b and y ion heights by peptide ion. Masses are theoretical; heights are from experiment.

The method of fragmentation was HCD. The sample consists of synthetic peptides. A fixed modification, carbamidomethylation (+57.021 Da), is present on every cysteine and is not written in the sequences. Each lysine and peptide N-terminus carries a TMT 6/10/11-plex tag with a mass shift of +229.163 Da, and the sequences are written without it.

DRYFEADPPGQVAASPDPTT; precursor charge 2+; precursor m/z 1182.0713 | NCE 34
221.113 <3> "y2"
318.166 <23> "y3"
345.197 <4> "b1"
433.193 <2> "y4"
501.298 <2> "b2"
530.246 <8> "y5"
617.278 <4> "y6"
664.362 <1> "b3"
689.335 <2> "b10++"
753.365 <7> "b11++"
802.899 <4> "b12++"
838.418 <5> "b13++"
873.936 <2> "b14++"
917.452 <2> "b15++"
940.473 <6> "b5"
1011.510 <3> "b6"
1023.492 <3> "b17++"
1126.537 <100> "b7"
1237.606 <9> "y13"

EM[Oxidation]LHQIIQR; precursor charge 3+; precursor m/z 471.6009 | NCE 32
175.119 <24> "y1"
208.634 <1> "y3++"
303.178 <13> "y2"
329.206 <2> "y5++"
359.213 <11> "b1"
378.699 <26> "b4++"
397.735 <22> "y6++"
416.262 <42> "y3"
442.729 <31> "b5++"
454.277 <2> "y7++"
499.271 <12> "b6++"
506.248 <20> "b2"
527.795 <3> "y8++"
529.346 <73> "y4"
555.813 <2> "b7++"
619.332 <35> "b3"
657.404 <100> "y5"
756.391 <13> "b4"
794.463 <12> "y6"
907.547 <2> "y7"

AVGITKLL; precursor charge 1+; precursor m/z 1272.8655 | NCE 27
301.207 <5> "b1"
400.276 <12> "b2"
457.297 <3> "b3"
570.381 <22> "b4"
602.444 <14> "y3"
671.429 <17> "b5"
703.492 <31> "y4"
816.576 <7> "y5"
873.597 <32> "y6"
972.665 <26> "y7"
1028.687 <65> "b6"
1141.771 <100> "b7"

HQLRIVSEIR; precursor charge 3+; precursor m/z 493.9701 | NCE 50
175.119 <100> "y1"
184.118 <17> "b1++"
248.147 <17> "b2++"
288.203 <69> "y2"
304.690 <2> "b3++"
367.229 <59> "b1"
382.740 <21> "b4++"
417.246 <3> "y3"
439.282 <4> "b5++"
488.816 <2> "b6++"
495.288 <33> "b2"
504.278 <13> "y4"
532.332 <2> "b7++"
557.341 <2> "y9++"
603.346 <14> "y5"
608.372 <10> "b3"
716.430 <10> "y6"
764.473 <1> "b4"

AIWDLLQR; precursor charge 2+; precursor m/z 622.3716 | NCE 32
175.119 <34> "y1"
301.207 <24> "b1"
303.178 <3> "y2"
414.291 <21> "b2"
416.262 <3> "y3"
529.346 <95> "y4"
600.371 <8> "b3"
644.373 <6> "y5"
715.398 <100> "b4"
828.482 <33> "b5"
830.452 <18> "y6"
941.566 <23> "b6"
943.536 <16> "y7"
1069.624 <13> "b7"

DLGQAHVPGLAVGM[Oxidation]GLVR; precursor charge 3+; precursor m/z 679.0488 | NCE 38
175.119 <8> "y1"
345.197 <7> "b1"
426.232 <98> "b6++"
444.293 <5> "y4"
458.281 <5> "b2"
475.766 <8> "b7++"
515.303 <8> "b3"
543.310 <5> "y11++"
643.361 <45> "b4"
648.350 <5> "y6"
714.398 <100> "b5"
747.418 <3> "y7"
818.455 <3> "y8"
851.457 <13> "b6"
950.526 <3> "b7"
988.561 <3> "y10"
1085.614 <15> "y11"

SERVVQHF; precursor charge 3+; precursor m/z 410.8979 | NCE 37
166.086 <35> "y1"
301.677 <63> "b3++"
303.145 <21> "y2"
317.202 <6> "b1"
351.211 <21> "b4++"
400.745 <47> "b5++"
446.245 <15> "b2"
464.774 <100> "b6++"
602.346 <6> "b3"
701.414 <8> "b4"
800.483 <20> "b5"
928.541 <20> "b6"

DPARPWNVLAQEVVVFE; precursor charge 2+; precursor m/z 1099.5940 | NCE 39
148.060 <4> "y1"
295.129 <13> "y2"
345.197 <46> "b1"
513.287 <2> "b3"
583.319 <11> "b8++"
639.861 <20> "b9++"
669.388 <4> "b4"
675.380 <24> "b10++"
739.409 <50> "b11++"
803.931 <100> "b12++"
853.465 <24> "b13++"
902.999 <7> "b14++"
952.520 <1> "b6"
1066.563 <1> "b7"
1165.632 <2> "b8"
1278.716 <2> "b9"
1349.753 <4> "b10"
1477.811 <1> "b11"
1606.854 <3> "b12"
1853.991 <1> "y16"

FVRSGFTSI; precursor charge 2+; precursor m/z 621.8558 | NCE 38
132.102 <42> "y1"
219.134 <100> "y2"
320.182 <13> "y3"
360.224 <13> "b4++"
377.239 <34> "b1"
388.734 <16> "b5++"
462.269 <18> "b6++"
476.307 <29> "b2"
512.792 <57> "b7++"
556.309 <96> "b8++"
632.408 <8> "b3"
776.462 <11> "b5"
866.473 <13> "y8"
923.530 <13> "b6"

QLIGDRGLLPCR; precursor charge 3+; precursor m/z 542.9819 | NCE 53
175.119 <60> "y1"
216.605 <2> "y3++"
335.150 <9> "y2"
358.229 <100> "b1"
432.202 <32> "y3"
436.250 <3> "y7++"
456.777 <14> "b6++"
471.313 <45> "b2"
485.288 <9> "b7++"
541.830 <5> "b8++"
545.286 <8> "y4"
641.418 <4> "b4"
658.370 <2> "y5"
715.392 <9> "y6"
756.445 <9> "b5"